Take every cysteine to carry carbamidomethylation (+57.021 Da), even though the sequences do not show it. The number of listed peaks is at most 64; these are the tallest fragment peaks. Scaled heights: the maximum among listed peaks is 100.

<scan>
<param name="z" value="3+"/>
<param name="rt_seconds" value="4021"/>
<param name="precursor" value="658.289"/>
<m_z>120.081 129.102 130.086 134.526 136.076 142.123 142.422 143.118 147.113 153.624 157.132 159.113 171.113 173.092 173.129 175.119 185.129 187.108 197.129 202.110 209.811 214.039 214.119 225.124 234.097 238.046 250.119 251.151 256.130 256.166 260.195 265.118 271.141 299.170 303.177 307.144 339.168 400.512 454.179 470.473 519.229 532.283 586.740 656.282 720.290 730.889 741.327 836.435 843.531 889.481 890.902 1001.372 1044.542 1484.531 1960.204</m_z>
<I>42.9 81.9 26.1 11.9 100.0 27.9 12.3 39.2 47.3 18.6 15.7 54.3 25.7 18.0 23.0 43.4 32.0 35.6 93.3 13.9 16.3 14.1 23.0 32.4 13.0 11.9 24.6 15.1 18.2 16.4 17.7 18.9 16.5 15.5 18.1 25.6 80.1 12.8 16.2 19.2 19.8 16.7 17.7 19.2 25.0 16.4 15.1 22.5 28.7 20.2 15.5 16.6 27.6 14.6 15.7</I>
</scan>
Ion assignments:
147.113	y1 +K
307.144	y2 +C
454.179	y3 +M(+15.99)
586.740	y9++
225.124	b2 +(-17.03)-QL
339.168	b3 +N
129.102	y1-H2O
130.086	y1-NH3
656.282	y5-CH4SO
197.129	a2
136.076	imm. Y
Proposed peptides: {"(-17.03)-QLNYDAIHDTVHEM(+15.99)CK": 0.90}
Modified residues: cyclisation to pyroglutamate on the N-terminus and oxidation on M14
Formula: C83H125N23O29S2
Theoretical neutral mass: 1971.8455 Da
Intensity explained: 36%
Bonds covered: 6 of 15

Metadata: The sample: organism: Clostridium kluyveri-dominated enrichment culture; material: cell pellet; medium: mineral medium. For digestion, trypsin was used. Instrument: Q Exactive, HCD.